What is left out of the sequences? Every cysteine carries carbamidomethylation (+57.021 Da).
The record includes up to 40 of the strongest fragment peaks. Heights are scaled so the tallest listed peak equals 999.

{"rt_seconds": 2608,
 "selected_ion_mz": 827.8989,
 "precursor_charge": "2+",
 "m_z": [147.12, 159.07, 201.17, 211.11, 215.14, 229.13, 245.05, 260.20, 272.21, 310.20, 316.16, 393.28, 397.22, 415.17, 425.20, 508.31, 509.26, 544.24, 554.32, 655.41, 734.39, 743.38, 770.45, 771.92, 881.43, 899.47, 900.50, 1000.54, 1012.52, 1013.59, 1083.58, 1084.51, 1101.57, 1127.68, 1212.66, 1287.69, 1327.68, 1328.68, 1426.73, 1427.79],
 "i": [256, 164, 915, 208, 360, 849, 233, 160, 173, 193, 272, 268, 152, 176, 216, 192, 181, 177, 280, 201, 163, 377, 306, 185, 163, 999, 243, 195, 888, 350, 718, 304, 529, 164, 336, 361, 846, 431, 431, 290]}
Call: EVVDEAIEDFDFVK (high, 99%)
PTMs: none
Intensity explained: 75%
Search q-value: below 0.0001
Protein: Acetate--CoA ligase (Nmar_0701, A9A4A8)
Observed mass: 1653.783 Da
Residues the ladder does not order: E1-V2, F12-V13
Fragment matches: y1 = 147.12, y3 = 393.28, y4 = 508.31, y5 = 655.41, y6 = 770.45, y7 = 899.47, y8 = 1012.52, y9 = 1083.58, y10 = 1212.66, y11 = 1327.68, y12 = 1426.73, b2 = 229.13, b9 = 1000.54, y7-H2O = 881.43, b2-H2O = 211.11, b3-H2O = 310.20, b4-H2O = 425.20, b5-H2O = 554.32, a2 = 201.17, a4 = 415.17, a5 = 544.24, y7 M+1 = 900.50, y8 M+1 = 1013.59, y9 M+1 = 1084.51, y11 M+1 = 1328.68, y12 M+1 = 1427.79

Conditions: Sample source (organism): Nitrosopumilus maritimus SCM1. Experimental condition: strain: SCM1; material: whole cells; medium: trace metal clean medium with 1 mM ammonia. The digestion used trypsin. Acquired on Orbitrap Fusion. Fragment tolerance: 0.5 m/z.